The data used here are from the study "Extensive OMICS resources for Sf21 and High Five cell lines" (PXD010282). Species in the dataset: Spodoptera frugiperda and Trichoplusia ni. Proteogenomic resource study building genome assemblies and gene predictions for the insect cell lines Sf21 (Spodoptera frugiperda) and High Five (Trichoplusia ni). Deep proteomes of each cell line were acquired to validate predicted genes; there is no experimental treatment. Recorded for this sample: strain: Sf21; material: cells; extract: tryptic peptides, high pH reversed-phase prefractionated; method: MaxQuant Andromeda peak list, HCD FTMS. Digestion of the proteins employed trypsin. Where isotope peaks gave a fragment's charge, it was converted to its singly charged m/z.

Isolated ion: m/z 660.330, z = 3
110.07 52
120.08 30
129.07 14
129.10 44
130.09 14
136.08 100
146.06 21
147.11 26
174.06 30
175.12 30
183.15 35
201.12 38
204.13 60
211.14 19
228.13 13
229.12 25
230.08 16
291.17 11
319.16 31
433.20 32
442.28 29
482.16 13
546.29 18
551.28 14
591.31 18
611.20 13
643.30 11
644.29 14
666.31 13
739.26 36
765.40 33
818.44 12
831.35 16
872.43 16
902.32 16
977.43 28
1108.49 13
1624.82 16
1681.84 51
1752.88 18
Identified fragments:
147.11 y1
204.13 y2
291.17 y3
591.31 y6
818.44 y8
977.43 b8
129.10 y1-H2O
130.09 y1-NH3
831.35 b7-H2O
1624.82 b15-CH4SO
ID: KM[Oxidation]ELDSEQLANLATQSGK, 90%
Elemental formula: C81H139N23O32S
Theoretical neutral mass: 1977.9677 Da
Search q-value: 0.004
Precursor neutral mass: 1977.968 Da
Cleavage: one end was not made by the enzyme